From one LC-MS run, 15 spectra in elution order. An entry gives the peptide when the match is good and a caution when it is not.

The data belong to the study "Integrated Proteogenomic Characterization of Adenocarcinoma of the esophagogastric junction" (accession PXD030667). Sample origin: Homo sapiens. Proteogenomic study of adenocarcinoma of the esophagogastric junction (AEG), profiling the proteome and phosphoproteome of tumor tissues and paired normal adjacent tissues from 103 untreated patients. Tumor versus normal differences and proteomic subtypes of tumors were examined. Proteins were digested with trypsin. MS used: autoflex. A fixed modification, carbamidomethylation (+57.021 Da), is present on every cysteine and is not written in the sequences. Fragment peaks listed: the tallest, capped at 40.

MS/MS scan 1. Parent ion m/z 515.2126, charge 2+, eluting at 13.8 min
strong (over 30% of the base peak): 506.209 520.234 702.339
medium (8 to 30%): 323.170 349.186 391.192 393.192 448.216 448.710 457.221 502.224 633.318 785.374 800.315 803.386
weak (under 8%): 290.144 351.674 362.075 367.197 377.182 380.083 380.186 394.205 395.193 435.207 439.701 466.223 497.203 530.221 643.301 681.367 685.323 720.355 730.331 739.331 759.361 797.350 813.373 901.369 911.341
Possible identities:
* QTS(+79.97)IETDR, 99%
Calculated mass: 1028.4176 Da; Mass error: -6.7 ppm; Share of listed intensity explained: 62%; From protein: Rab5 GDP/GTP exchange factor (RABGEF1, Q9UJ41); Precursor neutral mass: 1028.411 Da
Fragment matches: y2 at 290.144 | y6-H3PO4²⁺ at 351.674 | b3-NH3 at 380.083 | y3 at 391.192 | p-H3PO4²⁺ at 466.223 | y4-H2O at 502.224 | p-H2O²⁺ at 506.209 | y4 at 520.234 | y5 at 633.318 | y6-H3PO4 at 702.339 | y6 at 800.315 | y7-H3PO4 at 803.386 | y7 at 901.369

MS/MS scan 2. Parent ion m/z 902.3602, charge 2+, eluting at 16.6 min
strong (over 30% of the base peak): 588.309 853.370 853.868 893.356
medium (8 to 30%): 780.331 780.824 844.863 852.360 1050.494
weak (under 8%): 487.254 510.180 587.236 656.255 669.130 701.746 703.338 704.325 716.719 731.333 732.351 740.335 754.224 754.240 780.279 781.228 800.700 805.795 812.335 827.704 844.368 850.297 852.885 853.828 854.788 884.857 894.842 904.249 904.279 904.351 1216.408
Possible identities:
* EDGRES(+79.97)PSYDTPSQR, 90%
Calculated mass: 1802.7109 Da; Mass error: -2.8 ppm; Share of listed intensity explained: 63%; From protein: Sodium bicarbonate cotransporter 3 (SLC4A7, Q9Y6M7); Precursor neutral mass: 1802.706 Da
Fragment matches: y4 at 487.254 | b5 at 587.236 | y5 at 588.309 | b6-H3PO4 at 656.255 | y6 at 703.338 | y13-H3PO4²⁺ at 731.333 | b6 at 754.240 | y13²⁺ at 780.331 | p-H3PO4²⁺ at 853.370 | p-H3PO4²⁺ 13C at 853.868 | p-H2O²⁺ at 893.356 | y9 at 1050.494 | b10 at 1216.408

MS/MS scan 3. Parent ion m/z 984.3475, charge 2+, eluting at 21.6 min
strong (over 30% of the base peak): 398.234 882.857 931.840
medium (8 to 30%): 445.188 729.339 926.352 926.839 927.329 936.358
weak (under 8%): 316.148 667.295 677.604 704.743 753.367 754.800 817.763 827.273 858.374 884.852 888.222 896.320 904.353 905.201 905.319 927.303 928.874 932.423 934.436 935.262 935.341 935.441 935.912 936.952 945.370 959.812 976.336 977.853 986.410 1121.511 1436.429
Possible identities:
* SDIESS(+79.97)S(+79.97)DEEDSEPPGK, 70%
* SDIES(+79.97)SS(+79.97)DEEDSEPPGK, 10%
* SDIES(+79.97)S(+79.97)SDEEDSEPPGK, 5%
From protein: Ceramide synthase 6 (CERS6, Q6ZMG9); Precursor neutral mass: 1966.680 Da
Fragment matches, assuming the first: b3 at 316.148 | y4 at 398.234 | b4 at 445.188 | y7 at 729.339 | y14-H2O²⁺ at 817.763 | y8 at 858.374 | p-H3PO4²⁺ at 935.341 | y12 at 1436.429

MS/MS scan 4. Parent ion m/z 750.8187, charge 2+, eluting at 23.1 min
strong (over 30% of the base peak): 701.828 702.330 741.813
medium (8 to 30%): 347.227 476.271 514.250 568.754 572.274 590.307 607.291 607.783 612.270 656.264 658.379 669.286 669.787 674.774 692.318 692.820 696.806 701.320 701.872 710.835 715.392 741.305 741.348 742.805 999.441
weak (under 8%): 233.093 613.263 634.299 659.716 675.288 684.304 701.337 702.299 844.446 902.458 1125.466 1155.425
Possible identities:
* YNSHS(+79.97)LENESIK, 98%
Calculated mass: 1499.6294 Da; Mass error: -4.3 ppm; Share of listed intensity explained: 54%; From protein: Myotubularin (MTM1, Q13496); Precursor neutral mass: 1499.623 Da
Fragment matches: y3 at 347.227 | y4 at 476.271 | y9²⁺ at 568.754 | y5 at 590.307 | y10²⁺ at 612.270 | y11²⁺ at 669.286 | y11²⁺ 13C at 669.787 | b6-H3PO4 at 684.304 | y6-H2O at 701.337 | p-H3PO4²⁺ at 701.828 | y6-NH3 at 702.330 | p-H2O²⁺ at 741.813 | y8 at 999.441

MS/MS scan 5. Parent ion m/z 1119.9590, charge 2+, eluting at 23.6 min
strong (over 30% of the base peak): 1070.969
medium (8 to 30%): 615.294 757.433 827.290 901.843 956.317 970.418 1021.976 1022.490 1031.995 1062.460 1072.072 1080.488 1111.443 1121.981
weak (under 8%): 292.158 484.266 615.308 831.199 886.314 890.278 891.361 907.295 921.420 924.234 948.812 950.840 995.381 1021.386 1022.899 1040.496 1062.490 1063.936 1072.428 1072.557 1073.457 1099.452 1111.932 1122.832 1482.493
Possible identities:
* TEARS(+79.97)SDEENGPPSSPDLDR, 40%
* TEARSS(+79.97)DEENGPPSSPDLDR, 35%
* T(+79.97)EARSSDEENGPPSSPDLDR, 15%
From protein: Proline-rich AKT1 substrate 1 (AKT1S1, Q96B36); Precursor neutral mass: 2237.903 Da
Fragment matches, assuming the first: y5 at 615.308 | b7 at 827.290 | y10-H2O at 1022.490 | y10 at 1040.496 | p-H3PO4²⁺ at 1070.969 | p-NH3²⁺ at 1111.443

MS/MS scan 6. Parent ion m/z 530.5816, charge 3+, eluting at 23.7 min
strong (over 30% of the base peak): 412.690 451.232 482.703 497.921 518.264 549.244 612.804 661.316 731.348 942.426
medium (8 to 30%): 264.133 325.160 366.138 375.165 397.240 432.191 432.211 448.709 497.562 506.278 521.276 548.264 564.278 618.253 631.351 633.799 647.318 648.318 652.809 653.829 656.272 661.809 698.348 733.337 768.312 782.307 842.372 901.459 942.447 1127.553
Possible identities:
* VVS(+79.97)PPEPEKEEAAK, 90%
Calculated mass: 1588.7386 Da; Mass error: -9.8 ppm; Share of listed intensity explained: 22%; From protein: Cell cycle and apoptosis regulator protein 2 (CCAR2, Q8N163); Precursor neutral mass: 1588.723 Da
Fragment matches: b3 at 366.138 | y8²⁺ at 451.232 | y13³⁺ at 497.562 | p-H3PO4³⁺ at 497.921 | y10²⁺ at 564.278 | y11²⁺ at 612.804 | y12-H3PO4²⁺ at 647.318 | y8 at 901.459 | y10 at 1127.553

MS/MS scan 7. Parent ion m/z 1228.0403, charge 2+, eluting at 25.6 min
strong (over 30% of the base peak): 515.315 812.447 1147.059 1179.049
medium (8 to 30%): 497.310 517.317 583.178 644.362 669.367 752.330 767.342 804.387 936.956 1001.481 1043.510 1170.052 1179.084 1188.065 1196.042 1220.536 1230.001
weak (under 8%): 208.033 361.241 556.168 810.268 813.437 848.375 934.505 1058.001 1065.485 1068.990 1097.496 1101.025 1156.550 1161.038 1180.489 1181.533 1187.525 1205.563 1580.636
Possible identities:
* T(+79.97)GSQEGTSM(+15.99)EGSRPAAPAEPGTLK, 45%
* TGS(+79.97)QEGTSM(+15.99)EGSRPAAPAEPGTLK, 45%
From protein: Protein HID1 (HID1, Q8IV36); Precursor neutral mass: 2454.066 Da
Fragment matches, assuming the first: y3 at 361.241 | y5-H2O at 497.310 | y5 at 515.315 | b5 at 583.178 | y6 at 644.362 | b8-H2O at 810.268 | y8 at 812.447 | y19²⁺ at 936.956 | y20²⁺ at 1001.481 | p-H3PO4²⁺ at 1179.049 | p-CH4SO²⁺ at 1196.042

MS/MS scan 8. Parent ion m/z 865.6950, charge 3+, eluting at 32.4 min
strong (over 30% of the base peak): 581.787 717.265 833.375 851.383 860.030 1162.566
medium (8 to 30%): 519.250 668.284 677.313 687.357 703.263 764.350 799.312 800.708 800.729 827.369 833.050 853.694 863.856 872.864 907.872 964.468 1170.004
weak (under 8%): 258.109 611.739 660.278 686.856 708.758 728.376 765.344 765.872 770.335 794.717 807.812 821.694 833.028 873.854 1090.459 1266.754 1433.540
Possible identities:
* EQGTES(+79.97)RSST(+79.97)PLPTISSSAENTR, 30%
* EQGTESRSS(+79.97)T(+79.97)PLPTISSSAENTR, 25%
* EQGTESRS(+79.97)ST(+79.97)PLPTISSSAENTR, 20%
* EQGTES(+79.97)RSS(+79.97)TPLPTISSSAENTR, 5%
Precursor neutral mass: 2594.063 Da
Fragment matches, assuming the first: b2 at 258.109 | y4 at 519.250 | y11²⁺ at 581.787 | b11-H3PO4²⁺ at 611.739 | b12-H3PO4²⁺ at 668.284 | y6 at 677.313 | y13²⁺ at 686.856 | y13²⁺ 13C at 687.357 | b12-NH3²⁺ at 708.758 | b12²⁺ at 717.265 | y14-H3PO4²⁺ at 728.376 | y7 at 764.350 | b7-H3PO4 at 770.335 | b14-NH3²⁺ at 807.812 | p-H3PO4³⁺ at 833.050 | y8-H2O at 833.375 | y8 at 851.383 | p-NH3³⁺ at 860.030 | b15-H2O²⁺ at 863.856 | b15²⁺ at 872.864 | b16-NH3²⁺ at 907.872 | y9 at 964.468 | y19²⁺ at 1090.459 | y11 at 1162.566 | b12 at 1433.540

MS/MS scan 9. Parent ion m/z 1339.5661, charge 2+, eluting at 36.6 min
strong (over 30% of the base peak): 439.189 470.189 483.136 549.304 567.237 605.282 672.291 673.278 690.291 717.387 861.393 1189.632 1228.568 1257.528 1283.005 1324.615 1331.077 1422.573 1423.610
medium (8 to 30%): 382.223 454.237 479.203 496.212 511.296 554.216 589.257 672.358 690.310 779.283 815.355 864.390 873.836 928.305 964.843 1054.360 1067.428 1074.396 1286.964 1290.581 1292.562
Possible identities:
* SAASNTGTPDGPEAPPGPDAS(+79.97)PDASFGK, 50%
* SAASNTGTPDGPEAPPGPDASPDAS(+79.97)FGK, 10%
Precursor neutral mass: 2677.118 Da
Fragment matches, assuming the first: int. PDGPEA at 567.237 | b7 at 589.257 | b8-H2O at 672.291 | b8-NH3 at 673.278 | b8 at 690.310 | y10 at 1074.396 | p-H3PO4²⁺ at 1290.581 | y14-H3PO4 at 1324.615 | p-NH3²⁺ at 1331.077 | y14 at 1422.573

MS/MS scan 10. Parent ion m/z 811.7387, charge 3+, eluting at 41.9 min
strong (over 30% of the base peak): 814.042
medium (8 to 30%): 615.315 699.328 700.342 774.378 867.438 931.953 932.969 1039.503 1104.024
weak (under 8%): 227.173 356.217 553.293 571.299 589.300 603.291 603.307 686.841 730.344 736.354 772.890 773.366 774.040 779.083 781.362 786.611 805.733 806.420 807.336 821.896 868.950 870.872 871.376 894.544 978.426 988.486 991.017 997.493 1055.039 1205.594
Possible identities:
* LLESQEPAHAQPAS(+79.97)PQNVLPVK, 90%
Calculated mass: 2432.2101 Da; Mass error: -6.5 ppm; Share of listed intensity explained: 46%; From protein: Ubiquitin-protein ligase E3B (UBE3B, Q7Z3V4); Precursor neutral mass: 2432.194 Da
Fragment matches: b2 at 227.173 | b3 at 356.217 | b5-H2O at 553.293 | b5 at 571.299 | y11²⁺ at 615.315 | b13²⁺ at 686.841 | b6 at 700.342 | y20³⁺ at 736.354 | y21³⁺ at 774.040 | y14-H2O²⁺ at 774.378 | p-H3PO4³⁺ at 779.083 | p-H2O³⁺ at 805.733 | y16²⁺ at 867.438 | y8 at 894.544 | y17²⁺ at 931.953 | b9-NH3 at 988.486 | y19²⁺ at 1039.503 | y20-H3PO4²⁺ at 1055.039 | y20²⁺ at 1104.024

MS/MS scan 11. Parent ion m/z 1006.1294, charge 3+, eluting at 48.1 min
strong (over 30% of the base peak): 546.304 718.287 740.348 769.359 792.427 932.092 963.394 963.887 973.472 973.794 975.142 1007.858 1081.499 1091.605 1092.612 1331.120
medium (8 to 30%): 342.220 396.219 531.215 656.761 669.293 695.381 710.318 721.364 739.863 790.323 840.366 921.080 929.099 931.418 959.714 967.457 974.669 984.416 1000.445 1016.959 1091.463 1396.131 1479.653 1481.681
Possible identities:
* NLEELEEKS(+79.97)TT(+79.97)PPPAEPVSLPQEPPK, 30%
* NLEELEEKST(+79.97)T(+79.97)PPPAEPVSLPQEPPK, 20%
* NLEELEEKS(+79.97)T(+79.97)TPPPAEPVSLPQEPPK, 10%
Precursor neutral mass: 3015.366 Da
Fragment matches, assuming the first: y7-NH3²⁺ at 396.219 | y10²⁺ at 546.304 | y6 at 695.381 | b7-NH3 at 840.366 | b16²⁺ at 963.394 | b8-H2O at 967.457 | p-H3PO4³⁺ at 973.472 | p-NH3³⁺ at 1000.445 | y10 at 1091.605 | y10 13C at 1092.612

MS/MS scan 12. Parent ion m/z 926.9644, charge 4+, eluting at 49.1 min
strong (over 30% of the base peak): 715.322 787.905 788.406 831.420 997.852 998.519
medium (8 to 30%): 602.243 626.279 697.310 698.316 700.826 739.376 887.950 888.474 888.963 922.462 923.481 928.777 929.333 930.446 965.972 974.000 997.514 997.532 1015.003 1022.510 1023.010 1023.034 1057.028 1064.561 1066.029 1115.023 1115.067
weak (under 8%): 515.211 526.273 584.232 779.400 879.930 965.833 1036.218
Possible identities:
* AEQDASIPPGTHEALLQTALSPPPPPTRPVS(+79.97)PPQK, 85%
Calculated mass: 3703.8611 Da; Mass error: -8.8 ppm; Share of listed intensity explained: 62%; From protein: DNA polymerase lambda (POLL, Q9UGP5); Precursor neutral mass: 3703.828 Da
Fragment matches: b5 at 515.211 | b6-H2O at 584.232 | b6 at 602.243 | b7-H2O at 697.310 | b7 at 715.322 | y13²⁺ at 739.376 | y14-NH3²⁺ at 779.400 | y14²⁺ at 787.905 | y14²⁺ 13C at 788.406 | y15²⁺ at 831.420 | b17²⁺ at 879.930 | y16²⁺ at 887.950 | p-H2O⁴⁺ at 922.462 | y17²⁺ at 923.481 | b18²⁺ at 930.446 | b19²⁺ at 965.972 | y18²⁺ at 974.000 | y28³⁺ at 997.514 | b20²⁺ at 1022.510 | b20²⁺ 13C at 1023.010 | b21-H2O²⁺ at 1057.028 | b21²⁺ at 1066.029

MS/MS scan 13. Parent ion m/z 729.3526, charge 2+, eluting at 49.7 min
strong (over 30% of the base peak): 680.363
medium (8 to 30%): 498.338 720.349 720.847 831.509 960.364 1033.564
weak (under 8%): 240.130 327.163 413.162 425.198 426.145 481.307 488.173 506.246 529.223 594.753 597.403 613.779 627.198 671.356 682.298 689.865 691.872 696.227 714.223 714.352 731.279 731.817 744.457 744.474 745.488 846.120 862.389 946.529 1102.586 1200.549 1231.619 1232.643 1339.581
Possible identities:
* KES(+79.97)SDSFVPLLR, 98%
Calculated mass: 1456.6963 Da; Mass error: -3.9 ppm; Share of listed intensity explained: 86%; From protein: Polypeptide N-acetylgalactosaminyltransferase 12 (GALNT12, Q8IXK2); Precursor neutral mass: 1456.691 Da
Fragment matches: b2-H2O at 240.130 | b3-H3PO4 at 327.163 | y4-NH3 at 481.307 | y4 at 498.338 | b5-H3PO4 at 529.223 | y5 at 597.403 | b5 at 627.198 | p-H3PO4²⁺ at 680.363 | b6-H2O at 696.227 | b6 at 714.223 | p-H2O²⁺ at 720.349 | p-NH3²⁺ at 720.847 | y6 at 744.474 | y7 at 831.509 | b8-H3PO4 at 862.389 | y8 at 946.529 | b8 at 960.364 | y9 at 1033.564 | y10-H3PO4 at 1102.586 | y10 at 1200.549 | y11-H3PO4 at 1231.619

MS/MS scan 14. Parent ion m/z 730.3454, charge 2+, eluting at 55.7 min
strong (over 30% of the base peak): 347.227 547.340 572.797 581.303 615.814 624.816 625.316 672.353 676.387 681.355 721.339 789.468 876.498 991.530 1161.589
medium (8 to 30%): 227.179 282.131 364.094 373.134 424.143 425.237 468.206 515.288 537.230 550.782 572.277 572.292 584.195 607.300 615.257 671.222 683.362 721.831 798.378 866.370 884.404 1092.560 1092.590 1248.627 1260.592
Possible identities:
* LSS(+79.97)TDSLESLLSK, 90%
* LS(+79.97)STDSLESLLSK, 5%
Calculated mass: 1458.6855 Da; Mass error: -6.3 ppm; Share of listed intensity explained: 57%; From protein: Isoform 2 of HBS1-like protein (HBS1L, Q9Y450-2); Precursor neutral mass: 1458.676 Da
Fragment matches, assuming the first: y3 at 347.227 | y5 at 547.340 | y11-H3PO4²⁺ at 581.303 | b5 at 584.195 | y12-H3PO4²⁺ at 624.816 | y12-H3PO4²⁺ 13C at 625.316 | b6 at 671.222 | y6 at 676.387 | p-H3PO4²⁺ at 681.355 | p-H2O²⁺ at 721.339 | p-NH3²⁺ at 721.831 | y7 at 789.468 | y8 at 876.498 | y9 at 991.530 | y10 at 1092.590 | y11-H3PO4 at 1161.589 | y12-H3PO4 at 1248.627

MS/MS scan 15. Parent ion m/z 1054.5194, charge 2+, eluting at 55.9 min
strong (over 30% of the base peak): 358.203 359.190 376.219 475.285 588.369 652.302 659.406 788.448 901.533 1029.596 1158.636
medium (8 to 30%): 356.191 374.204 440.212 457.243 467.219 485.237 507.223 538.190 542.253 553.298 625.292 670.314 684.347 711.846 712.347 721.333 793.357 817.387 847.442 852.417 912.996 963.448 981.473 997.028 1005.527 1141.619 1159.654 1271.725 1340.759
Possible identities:
* EGLGQGQS(+79.97)LEQLEALVQTK, 99%
Calculated mass: 2107.0198 Da; Mass error: +2.1 ppm; Share of listed intensity explained: 74%; From protein: Homer protein homolog 3 (HOMER3, Q9NSC5); Precursor neutral mass: 2107.024 Da
Fragment matches: int. GLGQ at 356.191 | y3-H2O at 358.203 | y3-NH3 at 359.190 | y3 at 376.219 | b5-H2O at 467.219 | y4 at 475.285 | b5 at 485.237 | int. QS(+79.97)LE at 538.190 | b6 at 542.253 | y5 at 588.369 | b7-H2O at 652.302 | y6 at 659.406 | b7 at 670.314 | y7 at 788.448 | b9-H3PO4 at 852.417 | y8 at 901.533 | b10-H3PO4 at 981.473 | p-H3PO4²⁺ at 1005.527 | y9 at 1029.596 | y10-NH3 at 1141.619 | y10 at 1158.636 | y11 at 1271.725